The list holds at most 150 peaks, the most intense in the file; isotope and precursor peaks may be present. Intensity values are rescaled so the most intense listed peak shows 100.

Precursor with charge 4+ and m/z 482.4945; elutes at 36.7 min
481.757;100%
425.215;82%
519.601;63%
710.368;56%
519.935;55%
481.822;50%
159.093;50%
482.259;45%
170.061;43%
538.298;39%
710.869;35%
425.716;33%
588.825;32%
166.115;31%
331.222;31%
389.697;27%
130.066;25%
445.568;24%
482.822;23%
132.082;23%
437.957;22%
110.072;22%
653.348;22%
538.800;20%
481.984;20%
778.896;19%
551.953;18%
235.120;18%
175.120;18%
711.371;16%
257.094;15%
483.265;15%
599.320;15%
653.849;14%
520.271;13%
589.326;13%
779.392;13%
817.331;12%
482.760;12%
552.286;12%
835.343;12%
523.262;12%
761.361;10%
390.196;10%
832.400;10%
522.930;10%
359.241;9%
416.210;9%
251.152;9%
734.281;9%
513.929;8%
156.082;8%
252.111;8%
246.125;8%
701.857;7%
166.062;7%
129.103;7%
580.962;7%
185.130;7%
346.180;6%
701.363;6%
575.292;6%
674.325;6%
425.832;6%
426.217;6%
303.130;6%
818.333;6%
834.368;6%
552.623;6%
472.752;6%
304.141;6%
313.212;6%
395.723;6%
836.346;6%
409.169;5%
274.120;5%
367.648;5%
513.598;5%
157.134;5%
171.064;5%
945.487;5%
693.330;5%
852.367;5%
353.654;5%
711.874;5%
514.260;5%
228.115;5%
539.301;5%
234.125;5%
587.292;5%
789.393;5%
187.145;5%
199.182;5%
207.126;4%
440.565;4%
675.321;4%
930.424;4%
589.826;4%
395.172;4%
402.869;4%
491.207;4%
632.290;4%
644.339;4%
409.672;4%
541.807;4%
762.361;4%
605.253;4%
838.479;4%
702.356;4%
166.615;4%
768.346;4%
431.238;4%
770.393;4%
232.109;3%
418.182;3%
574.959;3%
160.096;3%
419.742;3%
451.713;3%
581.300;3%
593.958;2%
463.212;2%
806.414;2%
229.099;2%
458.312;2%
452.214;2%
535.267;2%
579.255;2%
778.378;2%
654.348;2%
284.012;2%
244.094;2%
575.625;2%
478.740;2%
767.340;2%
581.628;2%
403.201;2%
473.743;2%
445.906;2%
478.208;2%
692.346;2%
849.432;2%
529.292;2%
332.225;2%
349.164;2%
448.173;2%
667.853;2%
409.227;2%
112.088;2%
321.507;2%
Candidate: WSPHNETILASSGTDRR [high]
Modified residues: none
Calculated mass: 1925.9344 Da
Error: +7.5 ppm
Explained intensity: 58%
Bonds covered: 13 of 16
Observed mass: 1925.949 Da
Peak identities: 110.07 Imm-H, 112.09 Imm-R-17, 157.13 int. LA-28, 159.09 Imm-W, 160.10 Imm-W isotope, 166.12 y2^2, 166.62 y2^2 isotope, 175.12 y1, 185.13 int. LA, 207.13 int. PH-28, 235.12 int. PH, 244.09 int. NE, 246.13 a2, 252.11 int. HN, 274.12 b2, 303.13 b5-17^2, 313.21 y2-18, 321.51 y9^3, 331.22 y2, 332.23 y2 isotope, 346.18 y6^2, 349.16 int. PHN, 367.65 b6-17^2, 389.70 y7^2, 390.20 y7^2 isotope, 416.21 y8-18^2, 425.22 y8^2, 425.72 y8^2 isotope, 426.22 y8^2 2nd isotope, 472.75 y9-18^2, 478.21 int. PHNE, 519.60 y14^3, 519.94 y14^3 isotope, 520.27 y14^3 2nd isotope, 529.29 y4-18, 538.30 y10^2, 538.80 y10^2 isotope, 539.30 y10^2 2nd isotope, 551.95 y15^3, 552.29 y15^3 isotope, 552.62 y15^3 2nd isotope, 575.29 b10^2, 579.26 int. PHNET, 580.96 y16^3, 581.30 y16^3 isotope, 587.29 y5-17, 588.83 y11^2, 589.33 y11^2 isotope, 589.83 y11^2 2nd isotope, 605.25 b5-17, 644.34 y12-18^2, 653.35 y12^2, 653.85 y12^2 isotope, 654.35 y12^2 2nd isotope, 674.33 y6-17, 692.35 int. PHNETI, 701.36 y13-18^2, 701.86 y13-17^2, 702.36 y13-17^2 isotope, 710.37 y13^2, 710.87 y13^2 isotope, 711.37 y13^2 2nd isotope, 711.87 y13^2 3rd isotope, 761.36 y7-17, 762.36 y7-17 isotope, 778.38 y7, 778.90 y14^2, 779.39 y14^2 isotope, 832.40 y8-17, 835.34 b7-17, 836.35 b7-17 isotope, 852.37 b7, 945.49 y9-17

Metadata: The sample was sourced from Homo sapiens. Fragmentation = HCD.